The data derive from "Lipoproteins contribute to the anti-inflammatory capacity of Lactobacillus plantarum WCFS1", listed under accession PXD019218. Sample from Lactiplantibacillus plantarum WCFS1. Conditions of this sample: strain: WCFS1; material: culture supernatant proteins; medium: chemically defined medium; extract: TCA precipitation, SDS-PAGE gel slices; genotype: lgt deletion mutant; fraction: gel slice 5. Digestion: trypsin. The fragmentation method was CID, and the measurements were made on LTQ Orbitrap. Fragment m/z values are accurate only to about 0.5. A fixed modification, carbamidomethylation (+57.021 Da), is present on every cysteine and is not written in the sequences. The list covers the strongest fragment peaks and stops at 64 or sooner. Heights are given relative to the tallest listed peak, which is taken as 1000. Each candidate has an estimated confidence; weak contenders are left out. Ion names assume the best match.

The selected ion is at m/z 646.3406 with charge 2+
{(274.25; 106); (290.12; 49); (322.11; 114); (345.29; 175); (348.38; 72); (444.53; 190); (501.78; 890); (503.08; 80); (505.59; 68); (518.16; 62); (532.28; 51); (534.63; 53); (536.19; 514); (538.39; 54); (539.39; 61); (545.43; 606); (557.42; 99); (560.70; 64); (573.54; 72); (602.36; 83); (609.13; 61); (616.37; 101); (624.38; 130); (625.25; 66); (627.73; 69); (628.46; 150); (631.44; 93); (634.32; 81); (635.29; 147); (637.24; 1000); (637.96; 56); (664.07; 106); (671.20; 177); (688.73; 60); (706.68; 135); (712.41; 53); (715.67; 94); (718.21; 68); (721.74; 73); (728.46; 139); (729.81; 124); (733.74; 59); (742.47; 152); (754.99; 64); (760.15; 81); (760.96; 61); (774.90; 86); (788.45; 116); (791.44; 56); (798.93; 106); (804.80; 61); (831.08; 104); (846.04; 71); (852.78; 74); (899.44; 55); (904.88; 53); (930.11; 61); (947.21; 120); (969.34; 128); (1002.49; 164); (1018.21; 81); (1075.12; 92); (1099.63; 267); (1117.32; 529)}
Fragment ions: y2 274.25, y3 345.29, y5 557.42, y6 671.20, y7 742.47, y9 1002.49, y9^2+ 501.78, y10^2+ 545.43, b3 290.12, b11 1117.32, y5-18 539.39, y10-18^2+ 536.19, b5-18 532.28, b7-17 718.21, b11-18 1099.63, precursor-18^2+ 637.24
First choice: SDSPYANIVAVR, 99%
Molecular formula: C56H90N16O19; Precursor error: +7.6 ppm; Share of listed intensity explained: 54%; Backbone bonds with an ion: 8 of 11; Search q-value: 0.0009; Source protein: Lipoprotein (lp_2350, F9UQQ2); Residues: 224-235; Order not shown by the fragments: S1-D2, P4-Y5, I8-V9